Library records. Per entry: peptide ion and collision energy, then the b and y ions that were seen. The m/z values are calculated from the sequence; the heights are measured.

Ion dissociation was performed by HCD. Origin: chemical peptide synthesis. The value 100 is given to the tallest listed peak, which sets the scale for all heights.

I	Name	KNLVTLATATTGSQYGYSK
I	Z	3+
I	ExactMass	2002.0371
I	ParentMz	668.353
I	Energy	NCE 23
m/z	相対強度 %	帰属
147.113	18	y1
234.145	25	y2
397.208	12	y3
421.261	11	b8 2+
454.230	14	y4
495.730	18	y9 2+
507.303	20	b10 2+
546.254	21	y10 2+
556.345	9	b5
617.293	20	y5
669.429	21	b6
740.466	14	b7
745.352	14	y6
832.384	32	y7
841.514	20	b8
885.457	13	b17 2+
889.405	100	y8
912.551	25	b9
990.453	45	y9
1091.500	42	y10
1162.537	9	y11

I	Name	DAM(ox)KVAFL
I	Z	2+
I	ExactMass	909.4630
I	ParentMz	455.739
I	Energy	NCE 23
m/z	相対強度 %	帰属
132.102	86	y1
187.071	29	b2
279.170	63	y2
281.139	1	b5 2+
316.657	6	b6 2+
334.107	14	b3
350.207	5	y3
362.707	12	y6 2+
390.191	15	b7 2+
398.225	19	y7 2+
449.276	2	y4
462.202	8	b4
561.270	22	b5
577.371	33	y5
632.307	100	b6
724.406	55	y6
779.376	88	b7
795.443	1	y7

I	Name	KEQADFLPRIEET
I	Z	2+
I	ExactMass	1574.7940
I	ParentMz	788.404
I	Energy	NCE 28
m/z	相対強度 %	帰属
120.066	4	y1
249.108	2	y2
258.145	13	b2
378.151	2	y3
386.203	15	b3
429.240	3	y7 2+
457.241	11	b4
491.235	1	y4
543.291	7	b9 2+
572.267	34	b5
599.833	5	b10 2+
647.336	6	y5
659.836	3	y11 2+
664.354	22	b11 2+
719.336	10	b6
724.357	2	y12 2+
728.875	37	b12 2+
744.389	100	y6
832.420	29	b7
857.473	29	y7
929.473	2	b8
1004.541	54	y8
1085.574	1	b9
1119.568	37	y9
1190.605	36	y10
1198.658	1	b10
1318.664	27	y11
1447.706	15	y12

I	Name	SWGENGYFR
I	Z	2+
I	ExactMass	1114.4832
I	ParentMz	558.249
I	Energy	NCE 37
m/z	相対強度 %	帰属
175.119	15	y1
274.119	17	b2
322.187	7	y2
331.140	3	b3
460.183	1	b4
485.251	3	y3
542.272	11	y4
656.315	24	y5
785.358	9	y6
842.379	100	y7
1028.458	1	y8

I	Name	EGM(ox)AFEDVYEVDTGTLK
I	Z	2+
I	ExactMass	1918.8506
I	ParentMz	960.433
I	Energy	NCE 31
m/z	相対強度 %	帰属
147.113	14	y1
187.071	10	b2
260.197	18	y2
334.107	98	b3
361.245	15	y3
405.144	39	b4
418.266	40	y4
513.261	1	y9 2+
519.314	98	y5
552.212	19	b5
634.341	77	y6
681.255	8	b6
733.409	47	y7
796.282	6	b7
862.452	47	y8
895.350	6	b8
1025.515	100	y9
1058.414	2	b9
1124.583	34	y10
1187.456	1	b10
1239.610	56	y11
1368.653	58	y12
1515.721	34	y13
1586.758	20	y14

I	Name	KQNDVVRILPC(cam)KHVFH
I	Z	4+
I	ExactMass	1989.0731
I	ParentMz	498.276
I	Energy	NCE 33
m/z	相対強度 %	帰属
156.077	100	y1
257.161	1	b2
270.140	38	y4 2+
303.145	36	y2
334.187	3	y5 2+
356.217	1	b9 3+
371.204	1	b3
384.211	9	y9 3+
402.214	17	y3
420.738	6	b7 2+
436.245	1	y10 3+
462.729	12	y7 2+
469.268	4	y11 3+
477.280	6	b8 2+
486.231	6	b4
502.290	9	y12 3+
530.296	2	b13 3+
533.822	11	b9 2+
539.273	19	y4
540.633	2	y13 3+
563.319	3	b14 3+
578.647	6	y14 3+
582.348	2	b10 2+
585.299	2	b5
612.342	2	b15 3+
621.333	3	y15 3+
653.864	3	y10 2+
662.364	3	b11 2+
667.367	4	y5
703.398	3	y11 2+
726.411	2	b12 2+
752.932	2	y12 2+
827.398	2	y6
867.467	3	y14 2+
924.451	7	y7
953.553	1	b8
1037.535	1	y8
1066.637	1	b9

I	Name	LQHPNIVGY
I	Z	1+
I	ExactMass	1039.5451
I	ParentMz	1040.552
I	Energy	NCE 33
m/z	相対強度 %	帰属
182.081	1	y1
239.103	2	y2
242.150	4	b2
338.171	3	y3
379.209	100	b3
451.255	3	y4
476.262	3	b4
565.298	1	y5
590.305	21	b5
662.351	43	y6
703.389	34	b6
799.410	25	y7
802.457	26	b7
859.478	5	b8
927.468	1	y8

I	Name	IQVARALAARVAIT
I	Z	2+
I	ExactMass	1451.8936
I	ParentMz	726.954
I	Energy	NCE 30
m/z	相対強度 %	帰属
120.066	7	y1
242.150	40	b2
341.218	9	b3
412.255	5	b4
412.261	5	b8 2+
447.780	4	b9 2+
525.830	36	b10 2+
568.357	9	b5
575.364	7	b11 2+
606.383	5	y12 2+
610.883	25	b12 2+
630.393	6	y6
667.425	100	b13 2+
701.430	13	y7
752.478	7	b7
823.515	8	b8
885.552	21	y9

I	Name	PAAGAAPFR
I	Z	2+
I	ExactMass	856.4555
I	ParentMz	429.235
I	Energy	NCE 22
m/z	相対強度 %	帰属
169.097	89	b2
175.119	3	y1
240.134	37	b3
297.156	11	b4
309.672	1	y6 2+
322.187	1	y2
345.190	2	y7 2+
368.193	14	b5
380.709	2	y8 2+
419.240	20	y3
439.230	11	b6
490.277	23	y4
561.314	12	y5
618.336	41	y6
683.351	1	b8
689.373	100	y7
760.410	38	y8

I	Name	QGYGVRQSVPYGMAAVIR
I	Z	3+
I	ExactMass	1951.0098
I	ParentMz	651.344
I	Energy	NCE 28
m/z	相対強度 %	帰属
175.119	8	y1
186.087	2	b2
288.203	3	y2
387.271	1	y3
438.720	11	b8 2+
458.309	9	y4
488.254	1	b9 2+
489.265	70	y9 2+
529.346	18	y5
536.780	6	b10 2+
538.800	1	y10 2+
646.345	19	y12 2+
646.823	2	b12 2+
660.386	10	y6
717.408	60	y7
724.396	4	y13 2+
802.440	9	y15 2+
876.432	12	b8
880.471	29	y8
883.972	10	y16 2+
889.456	5	b17 2+
912.483	10	y17 2+
975.501	48	b9
977.524	100	y9

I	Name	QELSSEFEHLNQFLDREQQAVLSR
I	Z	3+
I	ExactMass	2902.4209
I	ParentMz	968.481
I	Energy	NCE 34
m/z	相対強度 %	帰属
175.119	36	y1
258.108	74	b2
262.151	8	y2
371.193	33	b3
375.235	13	y3
458.225	8	b4
474.303	7	y4
543.804	52	y9 2+
544.238	1	b9 2+
545.341	10	y5
601.318	9	y10 2+
657.860	9	y11 2+
673.399	9	y6
674.299	2	b6
731.394	17	y12 2+
795.423	15	y13 2+
801.458	14	y7
852.445	67	y14 2+
908.987	60	y15 2+
930.500	16	y8
977.516	100	y16 2+
987.471	3	b16 2+
1042.038	50	y17 2+
1086.601	24	y9
1115.572	61	y18 2+
1180.093	28	y19 2+
1201.628	2	y10
1215.570	10	b20 2+
1223.609	47	y20 2+
1267.125	72	y21 2+
1323.667	41	y22 2+
1388.188	6	y23 2+

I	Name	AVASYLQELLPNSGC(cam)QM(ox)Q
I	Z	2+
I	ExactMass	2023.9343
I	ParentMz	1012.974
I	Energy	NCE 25
m/z	相対強度 %	帰属
147.076	2	y1
242.150	1	b3
294.112	6	y2
329.182	1	b4
422.170	2	y3
492.245	2	b5
582.201	1	y4
605.329	3	b6
639.223	2	y5
726.255	5	y6
733.388	2	b7
840.297	1	y7
862.430	9	b8
937.350	100	y8
975.515	16	b9
1050.434	18	y9
1088.599	8	b10
1163.518	2	y10
1292.561	1	y11
1420.620	1	y12

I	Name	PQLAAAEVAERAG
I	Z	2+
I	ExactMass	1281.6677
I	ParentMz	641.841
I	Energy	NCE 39
m/z	相対強度 %	帰属
147.076	1	y2
226.119	100	b2
303.178	14	y3
339.203	25	b3
410.240	8	b4
432.220	4	y4
481.277	2	b5
503.257	10	y5
552.314	1	b6
602.326	20	y6
681.357	1	b7
731.368	12	y7
780.425	1	b8
802.405	25	y8
873.442	31	y9
944.480	48	y10
1057.564	47	y11
1185.622	7	y12

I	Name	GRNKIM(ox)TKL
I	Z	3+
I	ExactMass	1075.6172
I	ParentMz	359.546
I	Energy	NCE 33
m/z	相対強度 %	帰属
132.102	39	y1
214.130	25	b2
260.197	33	y2
285.180	23	b5 2+
328.173	29	b3
361.245	9	y3
456.268	100	b4
473.269	9	b8 2+
508.280	14	y4
569.352	19	b5
716.387	7	b6